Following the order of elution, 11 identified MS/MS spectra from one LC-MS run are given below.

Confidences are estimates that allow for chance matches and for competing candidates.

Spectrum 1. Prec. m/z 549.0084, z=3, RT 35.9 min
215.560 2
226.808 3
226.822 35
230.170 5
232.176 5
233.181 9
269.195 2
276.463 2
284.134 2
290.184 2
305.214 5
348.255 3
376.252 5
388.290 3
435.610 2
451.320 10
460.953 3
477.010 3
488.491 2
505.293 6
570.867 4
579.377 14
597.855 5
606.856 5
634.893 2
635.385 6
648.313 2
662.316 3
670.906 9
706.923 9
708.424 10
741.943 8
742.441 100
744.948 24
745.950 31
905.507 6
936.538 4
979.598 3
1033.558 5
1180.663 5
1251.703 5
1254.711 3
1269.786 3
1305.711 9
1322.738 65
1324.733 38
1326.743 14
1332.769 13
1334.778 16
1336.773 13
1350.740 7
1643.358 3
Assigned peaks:
305.214 whole tag
348.255 a1
376.252 b1
451.320 y1
505.293 b2
570.867 y5^2+
579.377 y3
597.855 b6^2+
635.385 y6^2+
708.424 y4
1269.786 y6
Match: (+304.21)-AEK(+304.21)EGAK(+304.21), 0.90
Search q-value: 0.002

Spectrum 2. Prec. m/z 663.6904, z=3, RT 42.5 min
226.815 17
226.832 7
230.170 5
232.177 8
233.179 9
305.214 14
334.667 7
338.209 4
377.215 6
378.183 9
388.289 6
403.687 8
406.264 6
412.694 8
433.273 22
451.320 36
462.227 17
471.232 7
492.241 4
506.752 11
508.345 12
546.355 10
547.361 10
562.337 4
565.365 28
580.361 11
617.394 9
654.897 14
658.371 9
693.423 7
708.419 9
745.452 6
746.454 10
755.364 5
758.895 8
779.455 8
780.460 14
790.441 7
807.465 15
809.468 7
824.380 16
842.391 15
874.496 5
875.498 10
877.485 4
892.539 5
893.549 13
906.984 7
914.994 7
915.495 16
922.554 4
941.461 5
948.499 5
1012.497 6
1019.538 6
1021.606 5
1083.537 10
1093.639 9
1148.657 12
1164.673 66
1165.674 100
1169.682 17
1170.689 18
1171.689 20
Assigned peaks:
305.214 whole tag
406.264 b1
451.320 y1
508.345 y2
565.365 y3
693.423 y4
755.364 b4
790.441 y5-NH3
807.465 y5
824.380 b5-H2O
842.391 b5
941.461 b6
948.499 b7-CH4SO
1012.497 b7
1019.538 b8-CH4SO
1083.537 b8
Match: (+304.21)-TM(+15.99)DSSVAAVNQGGK(+304.21), 0.99
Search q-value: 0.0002

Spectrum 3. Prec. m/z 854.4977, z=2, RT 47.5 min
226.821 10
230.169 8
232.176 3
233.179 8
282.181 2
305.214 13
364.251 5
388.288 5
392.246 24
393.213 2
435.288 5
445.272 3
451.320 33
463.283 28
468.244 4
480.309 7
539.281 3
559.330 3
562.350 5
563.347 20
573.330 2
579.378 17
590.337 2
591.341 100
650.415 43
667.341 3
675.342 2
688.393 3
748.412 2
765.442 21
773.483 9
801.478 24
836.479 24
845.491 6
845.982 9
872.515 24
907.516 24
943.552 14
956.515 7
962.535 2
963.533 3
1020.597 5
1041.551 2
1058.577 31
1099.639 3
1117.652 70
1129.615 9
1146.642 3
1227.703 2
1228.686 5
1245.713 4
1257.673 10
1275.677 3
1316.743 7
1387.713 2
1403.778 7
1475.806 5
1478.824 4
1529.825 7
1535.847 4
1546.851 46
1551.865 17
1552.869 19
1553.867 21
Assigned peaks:
282.181 internal PLA
305.214 whole tag
364.251 a1
392.246 b1
435.288 a2
445.272 b2-H2O
451.320 y1
463.283 b2
468.244 internal PLAAD
539.281 internal PLAADA
559.330 y8^2+
562.350 y2-NH3
563.347 a3
573.330 b3-H2O
579.378 y2
591.341 b3
650.415 y3
688.393 b4
748.412 y4-NH3
765.442 y4
773.483 a5
801.478 b5
836.479 y5
845.491 parent-H2O^2+
845.982 parent-NH3^2+
872.515 b6
907.516 y6
943.552 b7
1020.597 y7
1041.551 b8-NH3
1058.577 b8
1099.639 y8-H2O
1117.652 y8
1129.615 b9
1227.703 y9-H2O
1228.686 y9-NH3
1245.713 y9
1257.673 b10
1316.743 y10
Match: (+304.21)-SAQPLAADAQK(+304.21), 0.99
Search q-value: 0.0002

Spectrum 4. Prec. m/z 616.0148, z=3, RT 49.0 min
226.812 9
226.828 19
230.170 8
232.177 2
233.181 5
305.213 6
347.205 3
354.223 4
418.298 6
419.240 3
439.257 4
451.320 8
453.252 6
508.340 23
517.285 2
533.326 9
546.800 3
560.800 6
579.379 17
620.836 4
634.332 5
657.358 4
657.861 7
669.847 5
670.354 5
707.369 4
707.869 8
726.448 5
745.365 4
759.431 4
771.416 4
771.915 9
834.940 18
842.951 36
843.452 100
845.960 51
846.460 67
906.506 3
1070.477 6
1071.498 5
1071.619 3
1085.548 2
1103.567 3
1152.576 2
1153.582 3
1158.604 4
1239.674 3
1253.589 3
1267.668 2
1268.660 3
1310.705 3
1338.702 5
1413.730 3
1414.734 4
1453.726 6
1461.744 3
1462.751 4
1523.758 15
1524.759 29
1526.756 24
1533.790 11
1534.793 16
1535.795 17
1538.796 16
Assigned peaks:
305.213 whole tag
418.298 b1
451.320 y1
453.252 b5^2+
508.340 y2
517.285 b6^2+
533.326 b2
560.800 b7^2+
579.379 y3
634.332 b8^2+
657.358 y9^2+
669.847 b9^2+
670.354 b9^2+ isotope
726.448 y4
759.431 b4-NH3
1103.567 b7-NH3
1239.674 a8
1267.668 b8
1310.705 a9
1338.702 b9
Match: (+304.21)-IDRSEQSFAGK(+304.21), 0.99
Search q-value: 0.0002

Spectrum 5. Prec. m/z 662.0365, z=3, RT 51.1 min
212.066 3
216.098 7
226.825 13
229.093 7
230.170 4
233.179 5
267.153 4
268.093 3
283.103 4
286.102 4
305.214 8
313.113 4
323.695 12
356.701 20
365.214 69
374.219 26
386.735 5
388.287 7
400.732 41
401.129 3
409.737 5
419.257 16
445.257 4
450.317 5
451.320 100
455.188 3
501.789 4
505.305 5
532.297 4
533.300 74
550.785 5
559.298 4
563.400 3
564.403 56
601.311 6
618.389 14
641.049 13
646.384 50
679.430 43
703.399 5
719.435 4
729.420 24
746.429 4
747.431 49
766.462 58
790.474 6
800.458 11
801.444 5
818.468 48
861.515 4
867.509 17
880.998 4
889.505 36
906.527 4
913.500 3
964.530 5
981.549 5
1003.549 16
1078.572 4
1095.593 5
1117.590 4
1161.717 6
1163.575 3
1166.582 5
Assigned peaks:
216.098 internal NT
229.093 internal NN
305.214 whole tag
419.257 b1
451.320 y1
505.305 a2
533.300 b2
564.403 y2
618.389 a3
646.384 b3
679.430 y3
719.435 a4
729.420 b4-H2O
747.431 b4
766.462 y4
790.474 a5
800.458 b5-H2O
801.444 b5-NH3
818.468 b5
861.515 a6
867.509 y5
889.505 b6
964.530 y6-NH3
981.549 y6
1003.549 b7
1078.572 y7-NH3
1095.593 y7
1117.590 b8
Match: (+304.21)-NNLTAANNTSDLK(+304.21), 0.99
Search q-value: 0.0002

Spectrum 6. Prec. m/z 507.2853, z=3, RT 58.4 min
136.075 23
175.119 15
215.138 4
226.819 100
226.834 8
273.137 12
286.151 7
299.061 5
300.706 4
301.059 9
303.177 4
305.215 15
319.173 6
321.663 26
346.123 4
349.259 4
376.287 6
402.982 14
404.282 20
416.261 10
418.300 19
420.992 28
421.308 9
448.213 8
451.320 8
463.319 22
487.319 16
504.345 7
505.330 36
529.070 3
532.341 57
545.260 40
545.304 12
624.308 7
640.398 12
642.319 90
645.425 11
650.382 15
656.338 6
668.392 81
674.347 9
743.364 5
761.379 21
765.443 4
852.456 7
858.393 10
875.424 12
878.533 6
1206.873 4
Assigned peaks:
175.119 y1
286.151 y2-NH3
303.177 y2
305.215 whole tag
346.123 internal SEE
416.261 y3
418.300 b1
504.345 a2
532.341 b2
545.304 y4
645.425 b3
656.338 y5-H2O
674.347 y5
743.364 y6-H2O
761.379 y6
858.393 y7-NH3
875.424 y7
Match: (+304.21)-LNLNSEELQR, 0.99
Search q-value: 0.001

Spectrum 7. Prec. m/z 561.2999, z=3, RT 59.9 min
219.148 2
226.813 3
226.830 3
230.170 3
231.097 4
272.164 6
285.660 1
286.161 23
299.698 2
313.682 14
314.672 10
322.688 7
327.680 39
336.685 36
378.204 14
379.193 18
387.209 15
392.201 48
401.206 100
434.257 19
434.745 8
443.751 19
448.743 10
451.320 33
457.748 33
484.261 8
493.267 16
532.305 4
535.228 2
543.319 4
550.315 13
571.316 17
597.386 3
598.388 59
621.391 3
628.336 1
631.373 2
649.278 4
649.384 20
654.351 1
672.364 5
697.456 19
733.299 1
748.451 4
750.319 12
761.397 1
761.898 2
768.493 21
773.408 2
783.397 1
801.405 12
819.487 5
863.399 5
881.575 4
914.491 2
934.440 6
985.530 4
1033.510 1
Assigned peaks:
532.305 b3-H2O
535.228 y4
550.315 b3
621.391 a4
631.373 b4-H2O
649.278 y5
649.384 b4
733.299 y6-NH3
748.451 b5
750.319 y6
819.487 b6
863.399 y7
934.440 y8
1033.510 y9
Match: (+304.21)-GSTVVAITNDMNR, 0.90
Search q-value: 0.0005

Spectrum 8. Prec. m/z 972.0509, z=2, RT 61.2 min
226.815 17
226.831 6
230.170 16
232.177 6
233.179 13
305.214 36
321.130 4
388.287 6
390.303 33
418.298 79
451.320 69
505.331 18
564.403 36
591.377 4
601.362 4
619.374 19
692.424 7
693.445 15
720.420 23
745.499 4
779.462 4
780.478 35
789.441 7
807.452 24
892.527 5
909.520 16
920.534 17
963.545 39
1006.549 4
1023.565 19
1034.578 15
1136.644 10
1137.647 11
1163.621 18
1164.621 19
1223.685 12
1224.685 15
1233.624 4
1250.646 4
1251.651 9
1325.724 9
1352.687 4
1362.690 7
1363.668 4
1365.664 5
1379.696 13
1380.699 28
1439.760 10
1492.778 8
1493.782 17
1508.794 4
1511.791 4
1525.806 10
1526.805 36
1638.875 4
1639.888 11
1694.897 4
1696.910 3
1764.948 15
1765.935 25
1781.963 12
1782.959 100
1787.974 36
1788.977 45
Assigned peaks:
305.214 whole tag
390.303 a1
418.298 b1
451.320 y1
505.331 b2
564.403 y2
591.377 a3
601.362 b3-H2O
619.374 b3
692.424 a4
693.445 y3
720.420 b4
779.462 a5
780.478 y4
789.441 b5-H2O
807.452 b5
909.520 y5
920.534 b6
963.545 parent-NH3^2+
1023.565 y6
1034.578 b7
1136.644 y7
1137.647 y7 isotope
1163.621 b8
1164.621 b8 isotope
1223.685 y8
1224.685 y8 isotope
1233.624 b9-NH3
1250.646 b9
1379.696 b10
1492.778 b11
1525.806 y11
Match: (+304.21)-ISNTSLNESELK(+304.21), 0.99
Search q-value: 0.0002

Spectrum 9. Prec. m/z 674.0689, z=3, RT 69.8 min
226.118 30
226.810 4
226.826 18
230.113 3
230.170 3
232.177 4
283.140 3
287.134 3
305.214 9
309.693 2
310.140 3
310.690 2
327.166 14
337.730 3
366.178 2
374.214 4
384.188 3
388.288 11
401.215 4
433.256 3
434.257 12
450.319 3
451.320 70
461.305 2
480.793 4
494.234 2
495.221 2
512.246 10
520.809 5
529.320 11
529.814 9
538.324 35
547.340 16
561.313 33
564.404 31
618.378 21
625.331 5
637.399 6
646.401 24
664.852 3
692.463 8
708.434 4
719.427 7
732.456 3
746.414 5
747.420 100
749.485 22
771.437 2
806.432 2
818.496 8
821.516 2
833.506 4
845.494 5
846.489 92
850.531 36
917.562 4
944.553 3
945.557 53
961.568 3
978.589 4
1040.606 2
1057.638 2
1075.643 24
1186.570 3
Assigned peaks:
226.118 internal PQ
230.113 internal QT
287.134 internal QTG
305.214 whole tag
327.166 internal PQT
384.188 internal PQTG
434.257 b1
451.320 y1
480.793 y6-H2O^2+
512.246 internal PQTGQ
529.320 y7-H2O^2+
529.814 y7-NH3^2+
538.324 y7^2+
547.340 b2
564.404 y2
618.378 b3
625.331 internal PQTGQI
637.399 y9^2+
692.463 y3
719.427 a4
732.456 y4-NH3
747.420 b4
749.485 y4
818.496 a5
833.506 y5-NH3
846.489 b5
850.531 y5
917.562 a6
945.557 b6
961.568 y6-NH3
978.589 y6
1057.638 y7-H2O
1075.643 y7
Match: (+304.21)-ELAEVVPQTGQIK(+304.21), 0.99
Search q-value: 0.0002

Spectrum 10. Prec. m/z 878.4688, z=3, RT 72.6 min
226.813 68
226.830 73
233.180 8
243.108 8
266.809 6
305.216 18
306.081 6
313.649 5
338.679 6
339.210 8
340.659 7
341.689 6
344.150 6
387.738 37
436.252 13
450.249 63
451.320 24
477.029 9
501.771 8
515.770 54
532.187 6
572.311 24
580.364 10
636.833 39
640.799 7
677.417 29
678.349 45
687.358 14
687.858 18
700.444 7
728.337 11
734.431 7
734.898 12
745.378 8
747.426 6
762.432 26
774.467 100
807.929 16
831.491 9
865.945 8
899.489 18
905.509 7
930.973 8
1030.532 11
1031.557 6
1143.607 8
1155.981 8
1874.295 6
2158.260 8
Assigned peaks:
243.108 internal QN
305.216 whole tag
339.210 y3^2+
387.738 y4^2+
450.249 b5^2+
451.320 y1
501.771 y6-NH3^2+
515.770 b6^2+
572.311 b7^2+
580.364 y2
636.833 b8^2+
677.417 y3
678.349 b9-H2O^2+
687.358 b9^2+
687.858 b9^2+ isotope
734.898 b10-H2O^2+
762.432 b4
774.467 y4
807.929 b11^2+
899.489 b5
905.509 y5
1030.532 b6
1143.607 b7
Match: (+304.21)-TVQEHMIETLQNMPPEK(+304.21), 0.99
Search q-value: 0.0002

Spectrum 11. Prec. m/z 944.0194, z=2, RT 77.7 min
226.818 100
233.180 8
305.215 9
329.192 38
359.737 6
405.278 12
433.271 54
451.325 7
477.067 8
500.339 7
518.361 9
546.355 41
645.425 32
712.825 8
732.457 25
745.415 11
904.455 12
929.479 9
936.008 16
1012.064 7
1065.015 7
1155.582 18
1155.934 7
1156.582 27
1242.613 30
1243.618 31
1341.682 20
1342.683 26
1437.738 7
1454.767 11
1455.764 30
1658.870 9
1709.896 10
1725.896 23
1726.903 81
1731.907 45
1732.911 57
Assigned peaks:
305.215 whole tag
329.192 y3
405.278 a1
433.271 b1
518.361 a2
546.355 b2
645.425 b3
732.457 b4
929.479 y8
1155.582 y10
1242.613 y11
1243.618 y11 isotope
1341.682 y12
1342.683 y12 isotope
1437.738 y13-NH3
1454.767 y13
Match: (+304.21)-QIVSPEQVLMEGPR, 0.90
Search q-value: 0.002

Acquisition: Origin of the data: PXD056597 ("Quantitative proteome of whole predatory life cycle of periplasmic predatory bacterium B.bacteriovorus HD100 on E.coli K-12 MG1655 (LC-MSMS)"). Source species: Bdellovibrio bacteriovorus HD100. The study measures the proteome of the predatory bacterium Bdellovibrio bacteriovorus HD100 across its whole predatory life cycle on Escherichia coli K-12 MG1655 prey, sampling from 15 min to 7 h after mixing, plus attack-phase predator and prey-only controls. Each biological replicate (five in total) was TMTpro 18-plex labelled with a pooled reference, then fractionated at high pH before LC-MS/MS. Sample details: strain: HD100 and K-12 MG1655; material: cell pellet; genotype: wild type; medium: Ca/HEPES buffer. The peptides come from proteins digested with trypsin. Instrument = Orbitrap Fusion Lumos.